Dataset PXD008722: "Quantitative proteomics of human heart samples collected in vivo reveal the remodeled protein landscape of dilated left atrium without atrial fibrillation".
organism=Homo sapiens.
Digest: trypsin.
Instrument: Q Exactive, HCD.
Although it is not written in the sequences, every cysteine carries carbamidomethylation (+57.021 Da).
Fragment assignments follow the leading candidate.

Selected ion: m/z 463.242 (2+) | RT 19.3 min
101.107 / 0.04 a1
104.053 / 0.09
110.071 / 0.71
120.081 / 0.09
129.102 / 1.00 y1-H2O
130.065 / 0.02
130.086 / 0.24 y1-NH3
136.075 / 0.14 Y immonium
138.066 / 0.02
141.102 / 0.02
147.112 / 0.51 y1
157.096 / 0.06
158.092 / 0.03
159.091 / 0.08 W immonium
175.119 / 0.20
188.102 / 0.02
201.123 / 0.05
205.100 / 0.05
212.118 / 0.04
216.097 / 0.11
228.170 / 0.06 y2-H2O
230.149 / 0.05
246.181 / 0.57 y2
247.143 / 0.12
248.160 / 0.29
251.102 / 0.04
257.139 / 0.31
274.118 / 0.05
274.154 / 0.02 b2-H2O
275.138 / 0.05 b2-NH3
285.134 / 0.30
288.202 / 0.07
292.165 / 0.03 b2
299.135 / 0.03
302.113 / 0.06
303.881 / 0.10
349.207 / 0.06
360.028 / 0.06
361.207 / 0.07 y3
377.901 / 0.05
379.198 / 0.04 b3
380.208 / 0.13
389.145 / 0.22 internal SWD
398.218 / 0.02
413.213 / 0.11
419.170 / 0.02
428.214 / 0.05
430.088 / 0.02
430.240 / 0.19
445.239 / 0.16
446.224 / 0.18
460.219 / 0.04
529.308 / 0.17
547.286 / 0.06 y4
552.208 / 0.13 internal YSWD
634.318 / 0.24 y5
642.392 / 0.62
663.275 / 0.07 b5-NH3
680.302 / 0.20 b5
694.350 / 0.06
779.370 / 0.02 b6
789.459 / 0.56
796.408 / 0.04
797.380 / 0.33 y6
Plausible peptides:
  KYSWDVK - very strong, 99%
Monoisotopic mass: 924.4705 Da
Intensity explained: 43%
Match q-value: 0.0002
Observed mass: 924.469 Da
Order not fixed by the main ion series: none